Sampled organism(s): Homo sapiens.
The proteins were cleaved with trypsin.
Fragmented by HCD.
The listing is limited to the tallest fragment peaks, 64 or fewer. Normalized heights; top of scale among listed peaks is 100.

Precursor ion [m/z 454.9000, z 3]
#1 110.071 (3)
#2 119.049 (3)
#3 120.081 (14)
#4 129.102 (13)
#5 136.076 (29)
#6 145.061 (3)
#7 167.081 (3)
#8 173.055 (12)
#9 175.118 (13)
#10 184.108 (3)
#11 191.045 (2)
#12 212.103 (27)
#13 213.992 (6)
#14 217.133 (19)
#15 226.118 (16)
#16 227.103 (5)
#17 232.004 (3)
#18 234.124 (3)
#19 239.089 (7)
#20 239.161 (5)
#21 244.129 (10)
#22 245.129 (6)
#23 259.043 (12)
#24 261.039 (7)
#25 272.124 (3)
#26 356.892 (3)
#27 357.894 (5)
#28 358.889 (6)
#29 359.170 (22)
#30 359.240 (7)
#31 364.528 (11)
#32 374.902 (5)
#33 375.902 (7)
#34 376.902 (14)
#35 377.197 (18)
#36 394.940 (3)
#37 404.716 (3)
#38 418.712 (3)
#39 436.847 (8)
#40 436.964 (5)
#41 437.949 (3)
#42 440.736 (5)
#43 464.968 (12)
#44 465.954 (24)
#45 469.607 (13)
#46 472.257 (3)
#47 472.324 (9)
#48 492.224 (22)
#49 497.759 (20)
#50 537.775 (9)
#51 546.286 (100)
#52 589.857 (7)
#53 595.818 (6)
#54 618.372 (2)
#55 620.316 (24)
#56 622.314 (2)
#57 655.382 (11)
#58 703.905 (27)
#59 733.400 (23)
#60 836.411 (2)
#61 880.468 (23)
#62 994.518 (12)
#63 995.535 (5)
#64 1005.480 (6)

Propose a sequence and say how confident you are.
1) N[Deamidated]GVPNFLKDMAR [high, 99%]

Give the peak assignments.
imm. F (120.08) | a2+ (145.06) | b2+ (173.06) | y1+ (175.12) | PN-CO internal (184.11) | PN internal (212.10) | a3+ (244.13) | b3+ (272.12) | PNF internal (359.17) | y9+++ (364.53) | y3+ (377.20) | y7++ (440.74) | PNFL internal (472.26) | y4+ (492.22) | y8++ (497.76) | y9-NH3++ (537.78) | y9++ (546.29) | y10++ (595.82) | y5+ (620.32) | y6+ (733.40) | y7+ (880.47) | y8+ (994.52)